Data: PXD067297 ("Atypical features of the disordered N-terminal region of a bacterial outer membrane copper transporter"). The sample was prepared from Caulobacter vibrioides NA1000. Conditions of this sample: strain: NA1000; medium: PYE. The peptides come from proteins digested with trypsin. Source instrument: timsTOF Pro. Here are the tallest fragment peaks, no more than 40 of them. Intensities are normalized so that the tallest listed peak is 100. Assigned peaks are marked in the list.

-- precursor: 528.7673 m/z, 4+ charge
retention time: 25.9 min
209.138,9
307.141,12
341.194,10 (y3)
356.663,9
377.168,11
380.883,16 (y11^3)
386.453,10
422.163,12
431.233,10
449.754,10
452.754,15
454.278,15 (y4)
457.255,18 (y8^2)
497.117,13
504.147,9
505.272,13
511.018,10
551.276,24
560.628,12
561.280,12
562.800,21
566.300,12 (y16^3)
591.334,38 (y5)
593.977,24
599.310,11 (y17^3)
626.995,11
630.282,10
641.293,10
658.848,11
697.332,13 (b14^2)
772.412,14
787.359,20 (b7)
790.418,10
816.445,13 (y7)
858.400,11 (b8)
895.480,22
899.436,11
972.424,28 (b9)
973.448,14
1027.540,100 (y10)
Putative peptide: GC(cam)VVHSFANLGGPPQHLGHK
Posterior probability: 0.99
Modified residues: carbamidomethylation on C2
Matched intensity: 46%
Cleavages seen: 12 of 19
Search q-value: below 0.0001
Source protein: Acyl-[acyl-carrier-protein]--UDP-N-acetylglucosamine O-acyltransferase (lpxA, B8GWR1)
Protein's organism: Caulobacter vibrioides
Peptide ends: one end was not made by the enzyme
Residues whose order the peaks leave open: G1-V3, H5-F7, G18-K20